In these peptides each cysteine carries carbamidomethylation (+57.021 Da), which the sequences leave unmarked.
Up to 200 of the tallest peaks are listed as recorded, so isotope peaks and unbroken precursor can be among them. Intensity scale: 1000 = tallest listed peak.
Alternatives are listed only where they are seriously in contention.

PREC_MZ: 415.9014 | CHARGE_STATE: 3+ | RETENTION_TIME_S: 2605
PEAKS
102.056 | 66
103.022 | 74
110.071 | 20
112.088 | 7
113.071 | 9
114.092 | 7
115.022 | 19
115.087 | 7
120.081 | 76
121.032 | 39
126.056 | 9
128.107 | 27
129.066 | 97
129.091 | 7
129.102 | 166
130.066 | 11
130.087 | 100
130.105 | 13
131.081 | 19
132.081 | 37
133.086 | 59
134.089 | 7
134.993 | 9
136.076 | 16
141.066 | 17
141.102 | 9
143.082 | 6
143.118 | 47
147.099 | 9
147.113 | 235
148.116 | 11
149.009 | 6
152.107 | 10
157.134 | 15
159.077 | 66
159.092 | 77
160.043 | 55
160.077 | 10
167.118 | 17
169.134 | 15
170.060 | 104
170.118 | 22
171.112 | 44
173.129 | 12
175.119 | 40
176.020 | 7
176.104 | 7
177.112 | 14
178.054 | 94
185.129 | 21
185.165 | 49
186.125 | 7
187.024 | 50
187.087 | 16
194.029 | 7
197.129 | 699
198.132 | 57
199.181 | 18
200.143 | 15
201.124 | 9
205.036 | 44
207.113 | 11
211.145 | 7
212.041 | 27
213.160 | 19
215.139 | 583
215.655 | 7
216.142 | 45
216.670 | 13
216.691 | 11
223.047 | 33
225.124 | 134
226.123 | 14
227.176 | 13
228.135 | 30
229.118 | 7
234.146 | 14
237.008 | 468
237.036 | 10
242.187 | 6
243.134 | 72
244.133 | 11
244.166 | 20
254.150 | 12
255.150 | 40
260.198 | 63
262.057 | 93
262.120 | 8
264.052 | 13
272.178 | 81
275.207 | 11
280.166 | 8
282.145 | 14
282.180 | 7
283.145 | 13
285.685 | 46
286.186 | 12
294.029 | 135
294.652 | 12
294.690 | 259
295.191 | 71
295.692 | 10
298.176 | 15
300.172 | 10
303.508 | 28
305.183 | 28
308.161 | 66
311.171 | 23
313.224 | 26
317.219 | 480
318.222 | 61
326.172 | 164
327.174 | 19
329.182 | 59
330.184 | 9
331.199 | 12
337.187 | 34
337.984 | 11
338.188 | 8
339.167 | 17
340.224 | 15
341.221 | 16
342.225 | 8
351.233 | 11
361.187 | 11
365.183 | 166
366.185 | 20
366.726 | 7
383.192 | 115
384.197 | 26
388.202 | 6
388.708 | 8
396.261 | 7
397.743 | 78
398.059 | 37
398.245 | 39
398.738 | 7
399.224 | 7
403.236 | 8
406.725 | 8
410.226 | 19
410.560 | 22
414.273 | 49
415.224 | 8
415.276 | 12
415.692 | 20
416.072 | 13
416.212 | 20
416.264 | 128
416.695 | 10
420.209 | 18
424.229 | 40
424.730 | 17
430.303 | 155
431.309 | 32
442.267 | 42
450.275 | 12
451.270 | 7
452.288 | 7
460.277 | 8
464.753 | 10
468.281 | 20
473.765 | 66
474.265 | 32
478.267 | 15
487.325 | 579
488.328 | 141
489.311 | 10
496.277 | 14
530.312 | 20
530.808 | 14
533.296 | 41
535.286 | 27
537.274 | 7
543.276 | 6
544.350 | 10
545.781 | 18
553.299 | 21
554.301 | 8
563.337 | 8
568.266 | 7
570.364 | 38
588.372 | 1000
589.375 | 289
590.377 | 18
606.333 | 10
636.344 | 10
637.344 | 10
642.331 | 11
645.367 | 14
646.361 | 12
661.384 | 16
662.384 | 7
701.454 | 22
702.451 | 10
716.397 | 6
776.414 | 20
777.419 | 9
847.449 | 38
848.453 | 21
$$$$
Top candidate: WIVADKLDASK
Chance of being right: 90%
Mods: none; Formula: C57H92N14O17; Calculated monoisotopic mass: 1244.6765 Da; Error: +4.7 ppm; Explained intensity: 11%; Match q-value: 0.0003; Protein: Peptide chain release factor 3 (prfC, A0ABT6TLQ7); Location: 476-486; Precursor neutral mass: 1244.682 Da
Fragment annotation: 147.113 -> y1; 129.102 -> y1-H2O; 130.087 -> y1-NH3; 272.178 -> a2; 159.092 -> imm(W); 473.765 -> y9²⁺; 533.296 -> y5; 424.229 -> y8²⁺; 847.449 -> y8; 474.265 -> y9²⁺ isotope; 305.183 -> y3; 410.560 -> precursor-NH3³⁺ isotope; 848.453 -> y8 isotope; 776.414 -> y7; 530.312 -> y10²⁺; 410.226 -> precursor-NH3³⁺; 420.209 -> y4; 424.730 -> y8²⁺ isotope; 661.384 -> y6; 234.146 -> y2; 130.105 -> y1-H2O isotope; 331.199 -> y6²⁺; 148.116 -> y1 isotope; 464.753 -> y9-H2O²⁺; 300.172 -> b2; 777.419 -> y7 isotope; 388.708 -> y7²⁺; 662.384 -> y6 isotope

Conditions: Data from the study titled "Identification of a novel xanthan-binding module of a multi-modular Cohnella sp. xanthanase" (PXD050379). Sample from Cohnella sp. Sample details: strain: 56 VKM B-36720; genome: JAZDQE000000000; material: culture supernatant (secretome); extract: in-gel tryptic digest. Protease: trypsin. Spectra were recorded on Q Exactive HF using HCD fragmentation.